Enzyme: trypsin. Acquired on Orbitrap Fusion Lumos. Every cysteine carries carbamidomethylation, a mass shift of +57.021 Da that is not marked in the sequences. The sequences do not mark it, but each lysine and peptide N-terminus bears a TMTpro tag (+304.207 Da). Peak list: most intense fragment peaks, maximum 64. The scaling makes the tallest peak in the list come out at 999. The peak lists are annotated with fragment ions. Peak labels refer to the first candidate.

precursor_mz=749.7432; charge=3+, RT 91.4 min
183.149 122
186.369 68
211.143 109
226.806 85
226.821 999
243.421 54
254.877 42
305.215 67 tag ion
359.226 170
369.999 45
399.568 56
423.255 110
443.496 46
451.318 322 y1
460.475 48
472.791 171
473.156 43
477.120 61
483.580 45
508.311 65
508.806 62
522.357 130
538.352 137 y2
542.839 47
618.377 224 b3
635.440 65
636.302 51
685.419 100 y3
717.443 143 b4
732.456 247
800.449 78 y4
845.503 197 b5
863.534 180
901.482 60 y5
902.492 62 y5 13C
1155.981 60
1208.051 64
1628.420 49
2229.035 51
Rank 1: ELAVQVAEAMTDFSK
Certainty: 99%
Modifications: only the fixed ones
Calculated monoisotopic mass: 2246.2114 Da
Share of listed intensity explained: 29%
Backbone bonds with an ion: 8 of 14
Neutral mass: 2246.208 Da